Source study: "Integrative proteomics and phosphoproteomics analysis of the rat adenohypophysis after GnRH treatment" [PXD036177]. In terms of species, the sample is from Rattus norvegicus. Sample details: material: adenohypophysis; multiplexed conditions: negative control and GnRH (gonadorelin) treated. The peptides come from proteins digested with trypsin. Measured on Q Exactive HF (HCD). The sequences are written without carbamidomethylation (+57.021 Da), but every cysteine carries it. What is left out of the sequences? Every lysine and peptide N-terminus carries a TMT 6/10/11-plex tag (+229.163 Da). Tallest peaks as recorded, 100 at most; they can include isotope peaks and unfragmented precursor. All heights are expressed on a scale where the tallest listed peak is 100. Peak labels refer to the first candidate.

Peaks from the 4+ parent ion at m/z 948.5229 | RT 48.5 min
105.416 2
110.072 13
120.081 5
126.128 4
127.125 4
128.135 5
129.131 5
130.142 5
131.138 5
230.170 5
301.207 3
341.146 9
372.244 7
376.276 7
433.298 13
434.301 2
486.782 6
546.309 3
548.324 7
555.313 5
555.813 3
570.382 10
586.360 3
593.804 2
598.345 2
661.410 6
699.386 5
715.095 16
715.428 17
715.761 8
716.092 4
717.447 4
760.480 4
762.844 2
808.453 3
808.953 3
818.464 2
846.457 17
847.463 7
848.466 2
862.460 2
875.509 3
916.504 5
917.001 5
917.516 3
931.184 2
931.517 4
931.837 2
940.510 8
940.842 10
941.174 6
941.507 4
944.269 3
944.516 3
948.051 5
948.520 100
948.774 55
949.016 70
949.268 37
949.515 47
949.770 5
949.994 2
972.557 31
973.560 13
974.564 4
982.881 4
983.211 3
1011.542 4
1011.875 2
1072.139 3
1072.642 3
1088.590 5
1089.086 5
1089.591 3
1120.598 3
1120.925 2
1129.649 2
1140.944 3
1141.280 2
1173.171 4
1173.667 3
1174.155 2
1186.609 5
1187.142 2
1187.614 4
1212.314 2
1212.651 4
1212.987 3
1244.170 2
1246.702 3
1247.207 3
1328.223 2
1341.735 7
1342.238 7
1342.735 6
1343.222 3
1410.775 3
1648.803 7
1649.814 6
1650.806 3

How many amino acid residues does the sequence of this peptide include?
The peptide has 30 residues.

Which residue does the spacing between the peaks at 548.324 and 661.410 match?
The spacing of 113.086 matches leucine or isoleucine (L/I), whose residue mass is 113.084.

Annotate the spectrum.
| m/z | ion |
|---|---|
| 376.276 | y1 |
| 433.298 | y2 |
| 548.324 | y3 |
| 661.410 | y4 |
| 760.480 | y5 |
| 875.509 | y6 |
| 972.557 | y7 |
| 486.782 | y7 2+ |
| 555.313 | y8 2+ |
| 808.453 | y14 2+ |
| 1072.139 | y17 2+ |
| 715.095 | y17 3+ |
| 1129.649 | y18 2+ |
| 1173.171 | y19 2+ |
| 1246.702 | y20 2+ |
| 301.207 | b1 |
| 372.244 | b2 |
| 598.345 | b4 |
| 699.386 | b5 |
| 846.457 | b6 |
| 1648.803 | b13 |
| 1088.590 | b16 2+ |
| 1341.735 | b22 2+ |
| 940.510 | b23 3+ |
| 546.309 | y8-H2O 2+ |
| 818.464 | a6 |
| 944.269 | precursor-NH3 4+ |
| 948.520 | precursor 4+ |
| 341.146 | internal-PQD |
| 110.072 | H immonium |
| 120.081 | F immonium |
| 230.170 | tag ion |
| 126.128 | reporter |
| 127.125 | reporter |
| 128.135 | reporter |
| 129.131 | reporter |
| 130.142 | reporter |
| 131.138 | reporter |
| 434.301 | y2 13C |
| 555.813 | y8 2+ 13C |
| 715.428 | y17 3+ 13C |
| 715.761 | y17 3+ 13C2 |
| 716.092 | y17 3+ 13C3 |
| 808.953 | y14 2+ 13C |
| 847.463 | b6 13C |
| 848.466 | b6 13C2 |
| 940.842 | b23 3+ 13C |
| 941.174 | b23 3+ 13C2 |
| 941.507 | b23 3+ 13C3 |
| 944.516 | precursor-NH3 4+ 13C |
| 948.774 | precursor 4+ 13C |
| 949.016 | precursor 4+ 13C2 |
| 949.268 | precursor 4+ 13C3 |
| 973.560 | y7 13C |
| 974.564 | y7 13C2 |
| 1072.642 | y17 2+ 13C |
| 1089.086 | b16 2+ 13C |
| 1089.591 | b16 2+ 13C2 |
| 1173.667 | y19 2+ 13C |
| 1247.207 | y20 2+ 13C |
| 1342.238 | b22 2+ 13C |
| 1342.735 | b22 2+ 13C2 |
| 1649.814 | b13 13C |
| 1650.806 | b13 13C2 |

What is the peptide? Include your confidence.
AAPETFPQDIFSN[+0.9840]GLKPVGGPVHPDVLDGK - secure